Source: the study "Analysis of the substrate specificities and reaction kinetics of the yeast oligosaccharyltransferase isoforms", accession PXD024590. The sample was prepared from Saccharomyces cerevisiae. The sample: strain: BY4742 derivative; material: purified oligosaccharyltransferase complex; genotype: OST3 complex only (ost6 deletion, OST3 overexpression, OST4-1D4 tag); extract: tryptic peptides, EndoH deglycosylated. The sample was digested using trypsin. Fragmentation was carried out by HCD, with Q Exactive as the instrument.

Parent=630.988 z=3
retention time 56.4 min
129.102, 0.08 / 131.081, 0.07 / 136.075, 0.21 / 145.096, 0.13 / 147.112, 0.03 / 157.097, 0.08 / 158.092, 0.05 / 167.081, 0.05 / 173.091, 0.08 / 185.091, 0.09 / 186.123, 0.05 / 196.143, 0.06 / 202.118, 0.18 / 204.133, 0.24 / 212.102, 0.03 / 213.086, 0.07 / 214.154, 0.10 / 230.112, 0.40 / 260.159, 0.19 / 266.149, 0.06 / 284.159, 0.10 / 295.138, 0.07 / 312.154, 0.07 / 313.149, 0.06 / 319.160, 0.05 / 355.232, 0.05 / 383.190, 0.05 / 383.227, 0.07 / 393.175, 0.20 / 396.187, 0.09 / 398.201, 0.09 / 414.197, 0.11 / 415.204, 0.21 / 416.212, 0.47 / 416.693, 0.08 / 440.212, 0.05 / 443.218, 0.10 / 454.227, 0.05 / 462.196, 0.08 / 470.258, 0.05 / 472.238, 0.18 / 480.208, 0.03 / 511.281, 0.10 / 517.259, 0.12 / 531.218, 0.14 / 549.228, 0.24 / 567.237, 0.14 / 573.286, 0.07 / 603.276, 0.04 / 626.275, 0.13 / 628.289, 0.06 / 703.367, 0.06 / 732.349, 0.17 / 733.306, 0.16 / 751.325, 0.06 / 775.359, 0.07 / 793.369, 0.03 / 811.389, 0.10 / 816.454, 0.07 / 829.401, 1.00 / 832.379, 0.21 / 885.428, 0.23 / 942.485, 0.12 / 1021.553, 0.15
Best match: [+57.0215]-TAYSSPSVVLPSQTPDGK (medium, 70%) / something unlisted (very low, 30%)
Peak annotations:
| m/z | ion |
|---|---|
| 129.102 | y1-H2O |
| 131.081 | a1 |
| 136.075 | imm Y |
| 147.112 | y1 |
| 157.097 | internal SP-CO |
| 167.081 | internal SP-H2O |
| 185.091 | internal SP |
| 186.123 | y2-H2O |
| 202.118 | a2 |
| 204.133 | y2 |
| 212.102 | b2-H2O |
| 213.086 | internal PD |
| 230.112 | b2 |
| 266.149 | internal PSV-H2O |
| 284.159 | internal PSV |
| 295.138 | internal PSQ-H2O |
| 313.149 | internal PSQ |
| 319.160 | y3 |
| 383.227 | internal PSVV |
| 393.175 | b3 |
| 398.201 | y4-H2O |
| 414.197 | internal PSQT |
| 415.204 | y8++ |
| 416.212 | y4 |
| 462.196 | b4-H2O |
| 480.208 | b4 |
| 517.259 | y5 |
| 549.228 | b5-H2O |
| 567.237 | b5 |
| 626.275 | internal PSQTPD |
| 628.289 | y6-NH3 |
| 732.349 | y7 |
| 733.306 | b7-H2O |
| 751.325 | b7 |
| 811.389 | y8-H2O |
| 829.401 | y8 |
| 832.379 | b8-H2O |
| 942.485 | y9 |